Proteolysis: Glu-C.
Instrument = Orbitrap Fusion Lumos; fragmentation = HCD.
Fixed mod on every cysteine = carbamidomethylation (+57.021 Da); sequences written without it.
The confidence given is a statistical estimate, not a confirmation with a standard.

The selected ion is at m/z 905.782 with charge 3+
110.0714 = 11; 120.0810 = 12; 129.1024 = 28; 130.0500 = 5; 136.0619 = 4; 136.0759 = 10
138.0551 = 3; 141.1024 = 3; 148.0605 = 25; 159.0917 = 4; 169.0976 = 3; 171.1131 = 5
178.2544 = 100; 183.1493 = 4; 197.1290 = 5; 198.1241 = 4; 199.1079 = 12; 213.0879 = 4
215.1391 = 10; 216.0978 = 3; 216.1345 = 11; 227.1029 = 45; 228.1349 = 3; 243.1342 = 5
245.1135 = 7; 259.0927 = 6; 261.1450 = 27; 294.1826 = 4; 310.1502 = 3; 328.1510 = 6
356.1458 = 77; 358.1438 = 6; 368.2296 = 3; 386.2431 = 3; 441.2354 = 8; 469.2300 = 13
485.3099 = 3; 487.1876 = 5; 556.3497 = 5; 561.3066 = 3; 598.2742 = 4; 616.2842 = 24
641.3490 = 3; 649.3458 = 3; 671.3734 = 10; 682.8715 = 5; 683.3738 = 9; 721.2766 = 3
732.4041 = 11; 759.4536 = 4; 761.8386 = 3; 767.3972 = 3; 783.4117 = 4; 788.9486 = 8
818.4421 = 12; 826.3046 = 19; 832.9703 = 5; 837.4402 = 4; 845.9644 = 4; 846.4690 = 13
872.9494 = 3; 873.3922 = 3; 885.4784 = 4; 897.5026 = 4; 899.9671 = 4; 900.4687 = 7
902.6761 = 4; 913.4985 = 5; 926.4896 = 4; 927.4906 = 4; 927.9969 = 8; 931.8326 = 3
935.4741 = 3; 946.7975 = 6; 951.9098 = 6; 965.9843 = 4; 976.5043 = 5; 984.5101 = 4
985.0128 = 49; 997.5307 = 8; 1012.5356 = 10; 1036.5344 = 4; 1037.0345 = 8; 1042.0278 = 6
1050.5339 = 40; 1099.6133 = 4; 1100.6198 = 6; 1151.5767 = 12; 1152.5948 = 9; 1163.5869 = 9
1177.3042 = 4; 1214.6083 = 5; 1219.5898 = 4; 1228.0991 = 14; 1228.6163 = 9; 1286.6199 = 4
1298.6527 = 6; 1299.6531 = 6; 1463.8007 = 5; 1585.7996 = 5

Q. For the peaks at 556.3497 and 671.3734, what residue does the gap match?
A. The two peaks differ by 115.0237; this matches aspartate (D), residue mass 115.0269.

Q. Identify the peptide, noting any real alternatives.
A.
#1 VASKGLDFPAIQHVINYDMPEEIE	99%

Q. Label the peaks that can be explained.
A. {"imm H": 110.0714, "imm F": 120.0810, "y1-H2O": 130.0500, "imm Y": 136.0759, "y1": 148.0605, "b2": 171.1131, "y2-H2O": 243.1342, "y2": 261.1450, "int. PEE": 356.1458, "int. MPE": 358.1438, "b4-H2O": 368.2296, "b4": 386.2431, "int. PEEI": 469.2300, "int. MPEE": 487.1876, "b6": 556.3497, "y5-H2O": 598.2742, "y5": 616.2842, "b7": 671.3734, "b13²⁺": 682.8715, "b14²⁺": 732.4041, "b15²⁺": 788.9486, "b8": 818.4421, "b16²⁺": 845.9644, "b18-NH3²⁺": 976.5043, "b18²⁺": 985.0128, "b19-NH3²⁺": 1042.0278, "b19²⁺": 1050.5339, "b11": 1099.6133, "b21²⁺": 1163.5869, "b22-NH3²⁺": 1219.5898, "b22²⁺": 1228.0991, "b14": 1463.8007}

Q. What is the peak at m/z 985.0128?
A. Assignment for m/z 985.0128: b18²⁺, i.e. the first 18 residues (VASKGLDFPAIQHVINYD), charge 2+.